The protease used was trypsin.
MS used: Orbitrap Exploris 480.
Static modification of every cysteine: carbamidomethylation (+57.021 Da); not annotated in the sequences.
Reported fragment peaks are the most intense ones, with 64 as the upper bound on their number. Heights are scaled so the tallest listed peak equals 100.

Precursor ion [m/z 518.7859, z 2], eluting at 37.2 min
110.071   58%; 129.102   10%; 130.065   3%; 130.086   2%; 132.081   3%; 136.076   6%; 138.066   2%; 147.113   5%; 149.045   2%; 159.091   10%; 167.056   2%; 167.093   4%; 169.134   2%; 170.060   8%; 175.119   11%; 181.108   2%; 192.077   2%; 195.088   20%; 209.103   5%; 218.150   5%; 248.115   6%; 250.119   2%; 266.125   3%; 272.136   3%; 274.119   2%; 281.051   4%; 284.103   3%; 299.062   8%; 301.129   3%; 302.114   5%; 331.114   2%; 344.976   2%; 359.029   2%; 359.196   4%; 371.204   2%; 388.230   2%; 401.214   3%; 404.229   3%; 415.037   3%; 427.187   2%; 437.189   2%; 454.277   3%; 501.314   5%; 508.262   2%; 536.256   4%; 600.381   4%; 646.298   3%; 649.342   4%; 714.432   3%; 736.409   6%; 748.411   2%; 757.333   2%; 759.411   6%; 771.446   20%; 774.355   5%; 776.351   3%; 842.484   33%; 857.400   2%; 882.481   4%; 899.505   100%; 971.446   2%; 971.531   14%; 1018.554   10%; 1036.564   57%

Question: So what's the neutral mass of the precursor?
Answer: 1035.557 Da, found by subtracting 1.00728 from the m/z and multiplying the difference by 2.

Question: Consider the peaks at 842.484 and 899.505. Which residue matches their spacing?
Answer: For a gap of 57.021, the match is glycine (G), with residue mass 57.021.

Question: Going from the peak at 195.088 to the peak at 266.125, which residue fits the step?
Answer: The distance between the peaks is 71.037, which fits the residue mass of alanine (A), 71.037.

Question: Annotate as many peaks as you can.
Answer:
mz,ion
175.119,y1
388.230,y3
501.314,y4
600.381,y5
714.432,y6
771.446,y7
842.484,y8
899.505,y9
195.088,b2
266.125,b3
437.189,b5
536.256,b6
649.342,b7
748.411,b8
272.136,y2-NH3
371.204,y3-NH3
882.481,y9-NH3
248.115,b3-H2O
167.093,a2
508.262,a6
1036.564,prec
110.071,immonium H

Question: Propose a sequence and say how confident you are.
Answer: HGAGNVLVNR
Confidence in the match: high
Other contenders: none